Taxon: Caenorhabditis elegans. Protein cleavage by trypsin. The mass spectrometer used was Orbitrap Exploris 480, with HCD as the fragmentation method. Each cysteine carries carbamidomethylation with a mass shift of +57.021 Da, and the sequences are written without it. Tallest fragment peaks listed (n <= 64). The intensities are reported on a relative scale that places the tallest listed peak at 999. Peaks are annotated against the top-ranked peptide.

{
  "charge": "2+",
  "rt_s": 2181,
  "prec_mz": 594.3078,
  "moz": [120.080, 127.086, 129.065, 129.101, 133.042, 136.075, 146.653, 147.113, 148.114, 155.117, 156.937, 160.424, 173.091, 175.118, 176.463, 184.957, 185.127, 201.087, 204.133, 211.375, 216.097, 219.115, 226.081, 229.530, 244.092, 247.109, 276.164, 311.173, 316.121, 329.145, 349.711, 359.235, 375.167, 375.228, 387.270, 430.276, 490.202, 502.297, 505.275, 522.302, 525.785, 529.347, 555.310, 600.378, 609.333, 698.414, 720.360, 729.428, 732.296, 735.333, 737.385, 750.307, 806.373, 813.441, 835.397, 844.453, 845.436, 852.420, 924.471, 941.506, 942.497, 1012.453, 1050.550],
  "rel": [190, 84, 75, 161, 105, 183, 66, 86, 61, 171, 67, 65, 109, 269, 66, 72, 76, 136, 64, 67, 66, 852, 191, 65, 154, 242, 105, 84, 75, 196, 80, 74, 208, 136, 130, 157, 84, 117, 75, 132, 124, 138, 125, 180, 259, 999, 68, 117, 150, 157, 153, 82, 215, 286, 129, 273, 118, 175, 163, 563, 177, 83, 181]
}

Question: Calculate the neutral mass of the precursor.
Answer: 1186.601 Da; that is (m/z − 1.00728) times 2.

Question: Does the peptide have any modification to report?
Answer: Yes, the peptide bears oxidation on M1.

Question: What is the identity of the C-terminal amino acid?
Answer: Arginine (R)

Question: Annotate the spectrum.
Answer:
175.12 y_1 +R
387.27 y_3 +LV
502.30 y_4 +D
698.41 y_6 +PV
349.71 y_6(2+)
813.44 y_7 +D
941.51 y_8 +Q
247.11 b_2 +M(ox)V
375.17 b_3 +Q
924.47 y_8-17
219.12 a_2

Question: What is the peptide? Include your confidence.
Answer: M(ox)VQDPVDLVR
Certainty: confident

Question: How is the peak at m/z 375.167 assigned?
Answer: Ion b_3 is the peak at m/z 375.167: the first 3 residues (MVQ), charge 1+.

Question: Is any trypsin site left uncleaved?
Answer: It has none.

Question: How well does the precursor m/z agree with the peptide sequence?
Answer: m/z (calc) = 594.3081; error = -0.5 ppm.